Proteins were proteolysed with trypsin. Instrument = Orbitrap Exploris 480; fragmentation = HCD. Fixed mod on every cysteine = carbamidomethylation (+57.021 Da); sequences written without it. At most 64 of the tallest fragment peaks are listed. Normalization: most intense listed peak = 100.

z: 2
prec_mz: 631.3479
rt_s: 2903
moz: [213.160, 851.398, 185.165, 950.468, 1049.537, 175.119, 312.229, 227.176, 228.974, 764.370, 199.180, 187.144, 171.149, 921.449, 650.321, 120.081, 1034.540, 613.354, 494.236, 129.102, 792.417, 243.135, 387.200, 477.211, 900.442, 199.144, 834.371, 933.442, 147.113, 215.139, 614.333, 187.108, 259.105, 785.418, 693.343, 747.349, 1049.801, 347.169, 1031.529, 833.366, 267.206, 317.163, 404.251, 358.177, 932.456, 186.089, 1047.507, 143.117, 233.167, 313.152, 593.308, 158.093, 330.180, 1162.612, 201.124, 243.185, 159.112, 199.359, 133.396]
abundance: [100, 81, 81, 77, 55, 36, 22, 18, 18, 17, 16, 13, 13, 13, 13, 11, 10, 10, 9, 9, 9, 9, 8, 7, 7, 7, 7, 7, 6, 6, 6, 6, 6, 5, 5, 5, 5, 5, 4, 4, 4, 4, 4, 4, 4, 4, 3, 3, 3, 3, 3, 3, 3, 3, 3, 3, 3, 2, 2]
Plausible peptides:
1. VLVVSNGVFGDR (very high)
Mods: none
Precursor error: -1.1 ppm
Explained intensity: 72%
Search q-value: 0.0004
Order not shown by the fragments: G10-D11
Assignments: imm(F) at 120.081, y_1-NH3 at 158.093, int VS-CO at 159.112, int VV-CO at 171.149, y_1 at 175.119, a_2 at 185.165, int VS at 187.108, int VV at 199.144, b_2 at 213.160, int SNG at 259.105, b_3 at 312.229, y_3 at 347.169, y_4-NH3 at 477.211, y_4 at 494.236, y_5 at 593.308, y_6 at 650.321, y_7-NH3 at 747.349, y_7 at 764.370, y_8-NH3 at 834.371, y_8 at 851.398, y_9-H2O at 932.456, y_9-NH3 at 933.442, y_9 at 950.468, y_10-H2O at 1031.529, y_10 at 1049.537, y_11 at 1162.612
Probably co-isolated: ILIEVSSDGSLK (2+), giving y_1 at 147.113, b_2 at 227.176, y_4 at 404.251, y_7 at 693.343, y_9 at 921.449, y_10 at 1034.540